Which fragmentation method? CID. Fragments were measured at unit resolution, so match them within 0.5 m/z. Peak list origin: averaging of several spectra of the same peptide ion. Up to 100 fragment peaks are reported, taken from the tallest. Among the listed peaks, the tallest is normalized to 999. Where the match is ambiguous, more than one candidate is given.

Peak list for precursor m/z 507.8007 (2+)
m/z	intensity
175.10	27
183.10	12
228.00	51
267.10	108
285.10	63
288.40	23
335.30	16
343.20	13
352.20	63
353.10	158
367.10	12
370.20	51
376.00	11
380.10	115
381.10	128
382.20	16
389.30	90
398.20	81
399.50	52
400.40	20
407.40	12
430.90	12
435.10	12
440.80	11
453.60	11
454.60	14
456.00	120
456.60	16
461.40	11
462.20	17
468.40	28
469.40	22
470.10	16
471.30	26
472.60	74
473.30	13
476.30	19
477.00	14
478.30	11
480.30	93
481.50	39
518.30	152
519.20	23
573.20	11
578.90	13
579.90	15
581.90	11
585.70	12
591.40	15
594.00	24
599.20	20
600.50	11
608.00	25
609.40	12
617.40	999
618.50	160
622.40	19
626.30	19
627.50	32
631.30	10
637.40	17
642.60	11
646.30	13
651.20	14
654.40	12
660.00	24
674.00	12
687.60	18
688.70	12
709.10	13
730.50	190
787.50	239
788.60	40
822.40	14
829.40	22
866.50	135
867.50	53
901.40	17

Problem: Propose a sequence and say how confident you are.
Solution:
1) LNGIVETIR - 99%

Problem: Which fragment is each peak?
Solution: y1 +R (175.10), y2 +I (288.40), y3 +T (389.30), y4 +E (518.30), y5 +V (617.40), y6 +I (730.50), y7 +G (787.50), b3 +LNG (285.10), b4 +I (398.20), b3-H2O (267.10), b4-H2O (380.10), b5-NH3 (480.30), a4 (370.20), y4 M+1 (519.20), y5 M+1 (618.50), y7 M+1 (788.60)

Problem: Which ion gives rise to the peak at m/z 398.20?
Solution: Peak m/z 398.20 -> b4: the first 4 residues (LNGI), charge 1+.